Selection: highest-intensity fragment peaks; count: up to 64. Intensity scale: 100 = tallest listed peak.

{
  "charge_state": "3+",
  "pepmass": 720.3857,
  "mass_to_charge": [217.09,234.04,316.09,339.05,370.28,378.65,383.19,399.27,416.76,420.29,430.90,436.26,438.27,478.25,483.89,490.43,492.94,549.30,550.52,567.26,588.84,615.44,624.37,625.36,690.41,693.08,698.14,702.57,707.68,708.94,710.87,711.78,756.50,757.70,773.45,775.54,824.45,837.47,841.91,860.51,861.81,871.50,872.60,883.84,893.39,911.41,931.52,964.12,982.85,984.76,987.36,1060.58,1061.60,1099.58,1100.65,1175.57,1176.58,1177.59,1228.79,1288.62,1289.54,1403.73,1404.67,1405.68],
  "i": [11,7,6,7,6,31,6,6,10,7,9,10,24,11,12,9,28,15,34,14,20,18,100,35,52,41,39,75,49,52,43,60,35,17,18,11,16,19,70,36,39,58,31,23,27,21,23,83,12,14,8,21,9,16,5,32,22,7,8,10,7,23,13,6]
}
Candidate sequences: {"AR[Label:13C(6)]PFPDGLAEDIDK[Label:2H(4)]GEVSAR[Label:13C(6)]": 0.99}
Modifications: a heavy SILAC label on R2, a SILAC label on K14 and a heavy SILAC label on R20 | Calculated monoisotopic mass: 2158.1359 Da | Error: -0.3 ppm | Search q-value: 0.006 | Residues the ladder does not order: A1-F4, P5-D6, G7-L8, S18-R20
Fragment matches: 438.27 is y4, 567.26 is y5, 624.37 is y6, 756.50 is y7, 871.50 is y8, 436.26 is y8++, 984.76 is y9, 492.94 is y9++, 1099.58 is y10, 550.52 is y10++, 1228.79 is y11, 841.91 is y16++, 478.25 is b4, 690.41 is b6, 860.51 is b8, 430.90 is b8++, 931.52 is b9, 1060.58 is b10, 1175.57 is b11, 1288.62 is b12, 1403.73 is b13, 702.57 is b13++, 861.81 is b16++, 911.41 is b17++, 420.29 is y4-H2O, 549.30 is y5-H2O, 217.09 is b2-NH3, 625.36 is y6 13C, 872.60 is y8 13C, 1061.60 is b10 13C, 1100.65 is y10 13C, 1176.58 is b11 13C, 1289.54 is b12 13C, 1404.67 is b13 13C

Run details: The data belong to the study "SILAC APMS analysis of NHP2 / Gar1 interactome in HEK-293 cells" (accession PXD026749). Sample: Homo sapiens. The enzyme used for digestion was trypsin. The measurements were made on LTQ Orbitrap Elite. MS2 resolution: low (0.5 m/z tolerance).